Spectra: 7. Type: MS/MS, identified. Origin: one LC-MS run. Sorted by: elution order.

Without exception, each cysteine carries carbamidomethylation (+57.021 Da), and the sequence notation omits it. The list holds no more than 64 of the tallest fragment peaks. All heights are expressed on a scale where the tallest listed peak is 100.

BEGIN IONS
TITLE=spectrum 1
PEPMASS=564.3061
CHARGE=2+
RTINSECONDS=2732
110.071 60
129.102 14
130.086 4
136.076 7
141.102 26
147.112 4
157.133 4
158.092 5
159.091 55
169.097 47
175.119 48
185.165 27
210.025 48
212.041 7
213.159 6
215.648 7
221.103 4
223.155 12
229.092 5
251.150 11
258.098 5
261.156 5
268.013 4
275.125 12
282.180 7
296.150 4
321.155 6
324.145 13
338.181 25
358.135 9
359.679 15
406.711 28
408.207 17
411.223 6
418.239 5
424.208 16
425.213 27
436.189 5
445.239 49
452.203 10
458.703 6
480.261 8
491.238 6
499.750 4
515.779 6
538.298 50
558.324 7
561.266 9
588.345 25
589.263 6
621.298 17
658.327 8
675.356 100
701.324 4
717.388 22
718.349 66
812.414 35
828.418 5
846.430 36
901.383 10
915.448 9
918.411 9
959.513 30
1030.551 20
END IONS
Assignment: PAIEEGIKDR
Estimated probability: 0.90
Chemical formula: C48H82N14O17
Measured neutral mass: 1126.598 Da
Fragment annotation: 175.12 y1 +R | 418.24 y3 +KD | 588.35 y5 +GI | 717.39 y6 +E | 846.43 y7 +E | 959.51 y8 +I | 480.26 y8^2+ | 1030.55 y9 +A | 515.78 y9^2+ | 169.10 b2 +PA | 282.18 b3 +I | 411.22 b4 +E | 158.09 y1-17 | 828.42 y7-18 | 141.10 a2
Probably mixed in: GAWHHISYR, charge 2, m/z 563.78; its peaks: 338.18 y2 | 425.21 y3 | 452.20 b4 | 538.30 y4 | 589.26 b5 | 675.36 y5 | 812.41 y6

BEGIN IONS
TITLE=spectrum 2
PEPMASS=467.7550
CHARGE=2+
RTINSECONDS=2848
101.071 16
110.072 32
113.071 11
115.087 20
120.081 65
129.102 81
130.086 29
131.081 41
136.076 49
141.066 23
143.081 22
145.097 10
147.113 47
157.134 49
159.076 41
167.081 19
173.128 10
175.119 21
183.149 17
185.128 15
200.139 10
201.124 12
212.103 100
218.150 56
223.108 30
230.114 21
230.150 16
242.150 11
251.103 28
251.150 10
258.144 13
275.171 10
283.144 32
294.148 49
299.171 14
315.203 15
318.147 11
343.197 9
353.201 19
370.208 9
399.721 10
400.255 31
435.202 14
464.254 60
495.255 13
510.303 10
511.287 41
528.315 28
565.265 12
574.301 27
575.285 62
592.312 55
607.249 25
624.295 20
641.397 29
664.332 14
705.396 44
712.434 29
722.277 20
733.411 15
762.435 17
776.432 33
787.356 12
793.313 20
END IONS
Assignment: ASAIQGIM(ox)K
Estimated probability: 0.99
Chemical formula: C39H71N11O13S
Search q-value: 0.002
Measured neutral mass: 933.495 Da
Fragment annotation: 147.11 y1 +K | 294.15 y2 +M(ox) | 464.25 y4 +GI | 592.31 y5 +Q | 705.40 y6 +I | 353.20 y6^2+ | 776.43 y7 +A | 159.08 b2 +AS | 230.11 b3 +A | 343.20 b4 +I | 129.10 y1-18 | 130.09 y1-17 | 230.15 y2-64 | 400.26 y4-64 | 528.32 y5-64 | 575.29 y5-17 | 641.40 y6-64 | 712.43 y7-64 | 141.07 b2-18 | 212.10 b3-18 | 131.08 a2 | 315.20 a4 | 299.17 int IQG | 318.15 int GIM(ox) | 370.21 int AIQG | 101.07 immonium Q

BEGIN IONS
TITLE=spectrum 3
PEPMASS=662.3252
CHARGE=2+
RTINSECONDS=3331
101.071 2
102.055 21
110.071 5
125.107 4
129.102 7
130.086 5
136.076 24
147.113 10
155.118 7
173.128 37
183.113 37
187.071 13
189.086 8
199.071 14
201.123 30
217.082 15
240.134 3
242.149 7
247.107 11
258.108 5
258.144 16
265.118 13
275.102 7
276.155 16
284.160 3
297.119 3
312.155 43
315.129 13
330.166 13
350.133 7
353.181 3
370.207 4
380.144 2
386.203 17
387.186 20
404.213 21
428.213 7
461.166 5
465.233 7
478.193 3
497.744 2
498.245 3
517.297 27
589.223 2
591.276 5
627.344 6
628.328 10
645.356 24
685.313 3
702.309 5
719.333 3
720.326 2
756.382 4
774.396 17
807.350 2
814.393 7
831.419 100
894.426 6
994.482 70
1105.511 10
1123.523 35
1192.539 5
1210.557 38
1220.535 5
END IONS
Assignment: LSEYGEQLQEK
Estimated probability: 0.99
Chemical formula: C57H90N14O22
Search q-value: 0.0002
Measured neutral mass: 1322.636 Da
Fragment annotation: 147.11 y1 +K | 276.16 y2 +E | 404.21 y3 +Q | 517.30 y4 +L | 645.36 y5 +Q | 774.40 y6 +E | 831.42 y7 +G | 994.48 y8 +Y | 497.74 y8^2+ | 1123.52 y9 +E | 1210.56 y10 +S | 201.12 b2 +LS | 330.17 b3 +E | 807.35 b7 | 129.10 y1-18 | 130.09 y1-17 | 258.14 y2-18 | 386.20 y3-18 | 387.19 y3-17 | 627.34 y5-18 | 628.33 y5-17 | 756.38 y6-18 | 814.39 y7-17 | 1105.51 y9-18 | 1192.54 y10-18 | 183.11 b2-18 | 312.16 b3-18 | 173.13 a2 | 187.07 int GE | 189.09 int SE-28 | 199.07 int SE-18 | 217.08 int SE | 242.15 int QL | 258.11 int EQ | 297.12 int GEQ-18 | 315.13 int GEQ | 350.13 int EYG | 370.21 int QLQ | 380.14 int SEY | 428.21 int GEQL | 478.19 int YGEQ | 101.07 immonium Q | 102.06 immonium E | 136.08 immonium Y | 498.25 y8^2+ M+1

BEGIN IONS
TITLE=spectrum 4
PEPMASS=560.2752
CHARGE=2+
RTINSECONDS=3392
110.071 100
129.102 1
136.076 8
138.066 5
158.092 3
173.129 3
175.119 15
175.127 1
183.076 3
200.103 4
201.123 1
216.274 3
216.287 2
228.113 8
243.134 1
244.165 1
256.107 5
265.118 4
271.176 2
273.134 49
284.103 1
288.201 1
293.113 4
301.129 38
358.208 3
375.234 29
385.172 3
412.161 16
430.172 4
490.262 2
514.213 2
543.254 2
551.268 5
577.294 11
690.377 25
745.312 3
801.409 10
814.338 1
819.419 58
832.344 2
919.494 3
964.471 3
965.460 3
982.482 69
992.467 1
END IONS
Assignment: HYELSDSIR
Estimated probability: 0.99
Chemical formula: C48H74N14O17
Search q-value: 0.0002
Measured neutral mass: 1118.536 Da
Fragment annotation: 175.12 y1 +R | 288.20 y2 +I | 375.23 y3 +S | 490.26 y4 +D | 577.29 y5 +S | 690.38 y6 +L | 819.42 y7 +E | 982.48 y8 +Y | 301.13 b2 +HY | 430.17 b3 +E | 543.25 b4 +L | 745.31 b6 +SD | 832.34 b7 +S | 158.09 y1-17 | 271.18 y2-17 | 358.21 y3-17 | 801.41 y7-18 | 964.47 y8-18 | 965.46 y8-17 | 412.16 b3-18 | 814.34 b7-18 | 273.13 a2 | 551.27 precursor-18^2+ | 173.13 int LS-28 | 201.12 int LS | 243.13 int EL | 265.12 int YE-28 | 293.11 int YE | 110.07 immonium H | 136.08 immonium Y

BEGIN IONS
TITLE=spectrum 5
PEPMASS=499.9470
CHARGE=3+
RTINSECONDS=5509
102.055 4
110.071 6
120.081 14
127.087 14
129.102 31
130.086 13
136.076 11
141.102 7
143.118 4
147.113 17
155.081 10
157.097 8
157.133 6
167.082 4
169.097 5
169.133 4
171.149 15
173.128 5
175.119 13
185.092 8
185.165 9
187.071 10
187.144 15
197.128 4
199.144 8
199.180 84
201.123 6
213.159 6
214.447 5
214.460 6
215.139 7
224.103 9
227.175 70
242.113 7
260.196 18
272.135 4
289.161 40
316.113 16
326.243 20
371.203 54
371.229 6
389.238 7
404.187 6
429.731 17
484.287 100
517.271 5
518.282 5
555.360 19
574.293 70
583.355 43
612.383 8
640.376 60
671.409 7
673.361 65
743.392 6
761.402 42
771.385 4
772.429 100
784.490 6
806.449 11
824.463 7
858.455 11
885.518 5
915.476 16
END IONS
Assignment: RVDLVGPSVGEELK
Estimated probability: 0.99
Chemical formula: C65H112N18O22
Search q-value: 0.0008
Measured neutral mass: 1496.819 Da
Fragment annotation: 147.11 y1 +K | 260.20 y2 +L | 389.24 y3 +E | 518.28 y4 +E | 761.40 y7 +SVG | 858.46 y8 +P | 429.73 y8^2+ | 915.48 y9 +G | 371.20 b3 +RVD | 484.29 b4 +L | 583.36 b5 +V | 640.38 b6 +G | 824.46 b8 +PS | 129.10 y1-18 | 130.09 y1-17 | 371.23 y3-18 | 743.39 y7-18 | 120.08 b2-17^2+ | 806.45 b8-18 | 555.36 a5 | 612.38 a6 | 224.10 int GPS-18 | 242.11 int GPS | 316.11 int GEE | 102.06 immonium E

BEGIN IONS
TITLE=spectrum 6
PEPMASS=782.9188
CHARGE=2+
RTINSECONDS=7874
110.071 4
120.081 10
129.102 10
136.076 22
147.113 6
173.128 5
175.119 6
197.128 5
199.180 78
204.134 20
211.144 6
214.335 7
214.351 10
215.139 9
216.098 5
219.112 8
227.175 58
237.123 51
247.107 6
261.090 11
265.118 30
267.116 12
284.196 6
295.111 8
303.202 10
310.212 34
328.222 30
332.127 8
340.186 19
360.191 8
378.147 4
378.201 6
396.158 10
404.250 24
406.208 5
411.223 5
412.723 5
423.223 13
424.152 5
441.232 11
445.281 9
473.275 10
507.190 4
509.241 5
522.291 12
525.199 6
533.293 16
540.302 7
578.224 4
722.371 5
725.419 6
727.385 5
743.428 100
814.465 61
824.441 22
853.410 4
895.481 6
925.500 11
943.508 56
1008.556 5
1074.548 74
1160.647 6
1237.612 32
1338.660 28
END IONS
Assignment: LLTYMEAPLETVGK
Estimated probability: 0.99
Chemical formula: C71H117N15O22S
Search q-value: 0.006
Measured neutral mass: 1563.823 Da
Fragment annotation: 147.11 y1 +K | 204.13 y2 +G | 303.20 y3 +V | 404.25 y4 +T | 533.29 y5 +E | 743.43 y7 +PL | 814.47 y8 +A | 943.51 y9 +E | 1074.55 y10 +M | 1237.61 y11 +Y | 1338.66 y12 +T | 227.18 b2 +LL | 328.22 b3 +T | 129.10 y1-18 | 725.42 y7-18 | 925.50 y9-18 | 310.21 b3-18 | 473.28 b4-18 | 199.18 a2 | 197.13 int LT-18 | 211.14 int PL | 215.14 int LT | 237.12 int TY-28 | 247.11 int TY-18 | 261.09 int ME | 265.12 int TY | 267.12 int YM-28 | 295.11 int YM | 332.13 int MEA | 340.19 int PLE | 360.19 int LTY-18 | 378.15 int TYM-18 | 378.20 int LTY | 396.16 int TYM | 411.22 int EAPL | 424.15 int YME | 441.23 int PLET | 509.24 int LTYM | 525.20 int TYME | 540.30 int PLETV | 136.08 immonium Y

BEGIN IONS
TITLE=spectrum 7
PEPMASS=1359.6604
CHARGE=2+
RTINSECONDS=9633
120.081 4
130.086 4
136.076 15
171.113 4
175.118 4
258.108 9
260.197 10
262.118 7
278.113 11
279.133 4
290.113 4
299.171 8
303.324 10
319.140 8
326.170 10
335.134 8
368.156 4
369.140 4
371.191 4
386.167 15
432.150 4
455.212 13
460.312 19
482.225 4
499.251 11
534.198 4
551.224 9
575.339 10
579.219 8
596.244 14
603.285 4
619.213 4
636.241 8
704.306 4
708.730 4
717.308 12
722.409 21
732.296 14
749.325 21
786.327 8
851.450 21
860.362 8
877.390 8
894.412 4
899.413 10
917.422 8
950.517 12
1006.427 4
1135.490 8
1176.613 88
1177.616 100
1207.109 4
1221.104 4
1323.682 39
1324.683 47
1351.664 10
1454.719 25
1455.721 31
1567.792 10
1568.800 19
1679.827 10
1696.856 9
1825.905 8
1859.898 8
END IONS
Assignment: GNYNFGLQEQLMFPEVEFDSIIK
Estimated probability: 0.98
Chemical formula: C125H184N28O38S
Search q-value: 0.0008
Measured neutral mass: 2717.306 Da
Fragment annotation: 260.20 y2 +IK | 460.31 y4 +SI | 575.34 y5 +D | 722.41 y6 +F | 851.45 y7 +E | 950.52 y8 +V | 1176.61 y10 +PE | 1323.68 y11 +F | 1454.72 y12 +M | 1567.79 y13 +L | 335.13 b3 +GNY | 596.24 b5 +NF | 894.41 b8 +GLQ | 130.09 y1-17 | 432.15 b4-17 | 579.22 b5-17 | 636.24 b6-17 | 749.33 b7-17 | 877.39 b8-17 | 1006.43 b9-17 | 171.11 int GL | 258.11 int QE | 262.12 int NF | 278.11 int NY | 299.17 int GLQ | 319.14 int NFG | 326.17 int PEV | 368.16 int QEQ-18 | 371.19 int LQE | 386.17 int QEQ | 455.21 int PEVE | 499.25 int LQEQ | 717.31 int PEVEFD | 120.08 immonium F | 136.08 immonium Y | 1177.62 y10 M+1 | 1324.68 y11 M+1 | 1455.72 y12 M+1 | 1568.80 y13 M+1

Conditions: Sample conditions: organism: microbial mat metagenome (Epsilon- and Gammaproteobacteria); material: filamentous microbial biofilm; setting: shallow-water marine gas vent, about 3 m depth; extract: total protein, Laemmli buffer and urea, in-gel trypsin digest; method: label-free nanoLC-MS/MS, C18, Q Exactive HF, data-dependent acquisition. Protein cleavage by trypsin.